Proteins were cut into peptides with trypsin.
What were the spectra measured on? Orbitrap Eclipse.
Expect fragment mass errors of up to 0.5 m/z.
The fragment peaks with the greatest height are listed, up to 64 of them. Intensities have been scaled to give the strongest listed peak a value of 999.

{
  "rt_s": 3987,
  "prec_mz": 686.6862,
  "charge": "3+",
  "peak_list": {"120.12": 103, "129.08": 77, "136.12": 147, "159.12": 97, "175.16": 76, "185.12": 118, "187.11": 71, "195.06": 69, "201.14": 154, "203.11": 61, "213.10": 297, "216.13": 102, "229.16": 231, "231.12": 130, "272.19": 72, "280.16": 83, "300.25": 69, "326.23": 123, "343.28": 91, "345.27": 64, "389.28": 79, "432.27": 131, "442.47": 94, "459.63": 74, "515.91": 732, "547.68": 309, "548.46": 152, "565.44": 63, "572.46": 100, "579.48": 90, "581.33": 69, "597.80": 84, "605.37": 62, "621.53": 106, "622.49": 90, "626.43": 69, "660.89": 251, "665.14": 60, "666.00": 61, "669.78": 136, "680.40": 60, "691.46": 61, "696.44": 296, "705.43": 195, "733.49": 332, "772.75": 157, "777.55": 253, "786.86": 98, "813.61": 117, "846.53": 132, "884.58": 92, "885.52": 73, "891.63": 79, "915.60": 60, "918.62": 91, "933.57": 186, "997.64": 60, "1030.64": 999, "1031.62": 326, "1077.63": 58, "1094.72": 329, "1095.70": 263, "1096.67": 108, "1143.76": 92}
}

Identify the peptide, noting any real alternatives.
VEASQSQSFPLASFHVAPR - 99%

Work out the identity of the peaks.
- 120.12: F immonium
- 175.16: y1
- 201.14: a2
- 229.16: b2
- 300.25: b3
- 326.23: y3-NH3
- 343.28: y3
- 442.47: y4
- 547.68: y10^2
- 579.48: y5
- 621.53: y11^2
- 665.14: y12^2
- 772.75: y14^2
- 813.61: y7
- 884.58: y8
- 915.60: y17^2
- 933.57: b18-H2O^2
- 997.64: y9
- 1077.63: y10-NH3
- 1094.72: y10
- 1095.70: y10 isotope